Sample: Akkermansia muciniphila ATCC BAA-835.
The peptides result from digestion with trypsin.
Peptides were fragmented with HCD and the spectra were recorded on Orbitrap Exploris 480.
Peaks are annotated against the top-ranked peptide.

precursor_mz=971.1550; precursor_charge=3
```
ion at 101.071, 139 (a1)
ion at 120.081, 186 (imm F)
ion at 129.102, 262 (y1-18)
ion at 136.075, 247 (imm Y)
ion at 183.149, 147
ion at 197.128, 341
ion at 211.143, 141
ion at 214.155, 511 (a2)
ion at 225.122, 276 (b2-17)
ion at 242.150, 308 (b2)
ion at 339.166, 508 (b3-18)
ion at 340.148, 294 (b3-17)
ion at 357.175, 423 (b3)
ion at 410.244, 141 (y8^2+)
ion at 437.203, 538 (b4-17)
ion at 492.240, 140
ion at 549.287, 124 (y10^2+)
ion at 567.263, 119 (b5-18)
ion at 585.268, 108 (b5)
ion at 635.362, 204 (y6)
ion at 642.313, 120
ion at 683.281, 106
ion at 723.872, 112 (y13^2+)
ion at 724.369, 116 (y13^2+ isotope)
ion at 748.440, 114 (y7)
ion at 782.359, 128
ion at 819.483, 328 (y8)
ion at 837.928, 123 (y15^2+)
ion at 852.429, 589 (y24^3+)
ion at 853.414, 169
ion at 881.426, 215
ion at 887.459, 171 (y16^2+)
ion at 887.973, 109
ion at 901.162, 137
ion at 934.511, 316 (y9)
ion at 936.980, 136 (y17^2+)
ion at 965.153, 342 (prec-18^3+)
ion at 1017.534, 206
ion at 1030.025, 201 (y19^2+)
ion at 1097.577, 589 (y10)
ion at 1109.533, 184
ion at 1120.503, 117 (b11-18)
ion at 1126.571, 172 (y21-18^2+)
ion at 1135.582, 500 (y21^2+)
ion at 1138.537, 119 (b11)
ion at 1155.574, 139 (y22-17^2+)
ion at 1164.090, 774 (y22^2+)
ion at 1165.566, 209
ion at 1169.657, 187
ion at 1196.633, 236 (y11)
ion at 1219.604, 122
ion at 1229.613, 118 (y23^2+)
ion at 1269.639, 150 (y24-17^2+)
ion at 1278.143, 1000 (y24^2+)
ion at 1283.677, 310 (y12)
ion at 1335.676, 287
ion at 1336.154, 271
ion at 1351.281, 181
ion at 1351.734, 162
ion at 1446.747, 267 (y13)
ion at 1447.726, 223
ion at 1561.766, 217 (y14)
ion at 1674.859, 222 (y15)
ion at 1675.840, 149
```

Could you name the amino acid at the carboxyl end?
Lysine, i.e. K.

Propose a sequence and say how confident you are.
QLDPMGPNGEVVLDYSVYDAIRAGFGK
Assignment confidence: 90%